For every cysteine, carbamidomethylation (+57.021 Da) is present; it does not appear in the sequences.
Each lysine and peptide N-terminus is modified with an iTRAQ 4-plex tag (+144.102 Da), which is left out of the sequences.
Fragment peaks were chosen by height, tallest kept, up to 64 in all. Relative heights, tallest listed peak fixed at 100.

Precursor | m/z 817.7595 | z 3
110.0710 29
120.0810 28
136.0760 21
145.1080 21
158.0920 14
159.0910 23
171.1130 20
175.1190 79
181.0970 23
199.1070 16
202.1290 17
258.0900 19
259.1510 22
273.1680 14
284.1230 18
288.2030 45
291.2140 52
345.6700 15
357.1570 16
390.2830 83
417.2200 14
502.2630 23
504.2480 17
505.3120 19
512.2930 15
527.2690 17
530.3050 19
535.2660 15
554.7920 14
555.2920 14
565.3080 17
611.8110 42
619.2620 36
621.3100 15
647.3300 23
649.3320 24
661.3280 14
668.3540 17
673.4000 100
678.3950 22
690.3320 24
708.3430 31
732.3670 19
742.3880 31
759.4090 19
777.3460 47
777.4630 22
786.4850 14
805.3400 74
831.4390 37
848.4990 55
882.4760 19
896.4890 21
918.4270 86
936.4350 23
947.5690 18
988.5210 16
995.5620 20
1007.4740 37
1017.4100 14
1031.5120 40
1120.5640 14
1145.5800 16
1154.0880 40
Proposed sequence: QECGWLLPTMTGFLPADVK (99%)
PTMs: only the fixed ones
Cleavages seen: 10 of 18
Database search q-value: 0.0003
Protein: Carboxylesterase 1F (Ces1f, Q91WU0)
Protein positions: 352-370
Protein's organism: Mus musculus
Neutral mass: 2450.257 Da
Order taken from the database: E2-G4, P8-F13, P15-A16
Labelled peaks: 120.0810 is imm F, 145.1080 is tag ion, 159.0910 is imm W, 273.1680 is b_1+, 284.1230 is internal PAD, 291.2140 is y_1+, 390.2830 is y_2+, 505.3120 is y_3+, 619.2620 is b_4+, 673.4000 is y_5+, 777.3460 is a_5+, 786.4850 is y_6+, 805.3400 is b_5+, 918.4270 is b_6+, 1031.5120 is b_7+

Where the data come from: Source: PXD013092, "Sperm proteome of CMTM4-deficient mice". Source species: Mus musculus. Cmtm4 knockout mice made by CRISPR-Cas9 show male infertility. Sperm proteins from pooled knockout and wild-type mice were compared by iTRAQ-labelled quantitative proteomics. The sample: material: sperm; itraq mix: Cmtm4 knockout and wild type. enzyme=trypsin. Spectra were acquired on Q Exactive.